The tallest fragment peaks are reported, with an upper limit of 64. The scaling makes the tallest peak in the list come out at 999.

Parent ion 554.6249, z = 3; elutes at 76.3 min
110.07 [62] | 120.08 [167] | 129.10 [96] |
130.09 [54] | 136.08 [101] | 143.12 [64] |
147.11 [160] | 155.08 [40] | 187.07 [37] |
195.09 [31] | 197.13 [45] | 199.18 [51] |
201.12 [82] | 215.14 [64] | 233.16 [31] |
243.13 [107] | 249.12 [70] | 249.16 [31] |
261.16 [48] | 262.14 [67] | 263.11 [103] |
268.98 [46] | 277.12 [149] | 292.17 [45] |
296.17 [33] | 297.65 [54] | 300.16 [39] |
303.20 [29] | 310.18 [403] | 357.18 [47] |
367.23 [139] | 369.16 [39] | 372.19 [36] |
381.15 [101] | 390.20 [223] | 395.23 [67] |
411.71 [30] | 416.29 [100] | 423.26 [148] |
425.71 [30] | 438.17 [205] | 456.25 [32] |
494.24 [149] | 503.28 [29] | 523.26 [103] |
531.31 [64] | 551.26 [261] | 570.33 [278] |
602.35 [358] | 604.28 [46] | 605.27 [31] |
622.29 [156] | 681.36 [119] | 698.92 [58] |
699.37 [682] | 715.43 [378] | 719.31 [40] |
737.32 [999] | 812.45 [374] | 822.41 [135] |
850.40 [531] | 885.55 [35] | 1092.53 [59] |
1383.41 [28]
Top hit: DQHGIADLIEFLYK
Estimated probability: 99%
Chemical formula: C77H116N18O23
Monoisotopic mass: 1660.8461 Da
Precursor mass error: +4.1 ppm
Intensity explained: 75%
Bonds covered: 11 of 13
Residues the ladder does not order: D1-H3
Peak labels:
110.07 [62] <immonium H> | 120.08 [167] <immonium F> | 129.10 [96] <y1-H2O> |
130.09 [54] <y1-NH3> | 136.08 [101] <immonium Y> | 143.12 [64] <unknown> |
147.11 [160] <y1> | 155.08 [40] <unknown> | 187.07 [37] <int AD> |
195.09 [31] <int HG> | 197.13 [45] <unknown> | 199.18 [51] <unknown> |
201.12 [82] <unknown> | 215.14 [64] <int IE-CO> | 233.16 [31] <int FL-CO> |
243.13 [107] <int IE> | 249.12 [70] <int EF-CO> | 249.16 [31] <unknown> |
261.16 [48] <int FL> | 262.14 [67] <unknown> | 263.11 [103] <unknown> |
268.98 [46] <unknown> | 277.12 [149] <int EF> | 292.17 [45] <y2-H2O> |
296.17 [33] <unknown> | 297.65 [54] <unknown> | 300.16 [39] <int IAD> |
303.20 [29] <unknown> | 310.18 [403] <y2> | 357.18 [47] <int GIAD> |
367.23 [139] <unknown> | 369.16 [39] <b7²⁺> | 372.19 [36] <int IEF-H2O> |
381.15 [101] <b3> | 390.20 [223] <int IEF> | 395.23 [67] <unknown> |
411.71 [30] <unknown> | 416.29 [100] <unknown> | 423.26 [148] <y3> |
425.71 [30] <b8²⁺> | 438.17 [205] <b4> | 456.25 [32] <unknown> |
494.24 [149] <unknown> | 503.28 [29] <int LIEF> | 523.26 [103] <a5> |
531.31 [64] <unknown> | 551.26 [261] <b5> | 570.33 [278] <y4> |
602.35 [358] <unknown> | 604.28 [46] <b6-H2O> | 605.27 [31] <b6-NH3> |
622.29 [156] <b6> | 681.36 [119] <y5-H2O> | 698.92 [58] <unknown> |
699.37 [682] <y5> | 715.43 [378] <unknown> | 719.31 [40] <b7-H2O> |
737.32 [999] <b7> | 812.45 [374] <y6> | 822.41 [135] <a8> |
850.40 [531] <b8> | 885.55 [35] <unknown> | 1092.53 [59] <b10> |
1383.41 [28] <unknown>

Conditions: The digest was prepared with trypsin. Run on Orbitrap Exploris 480.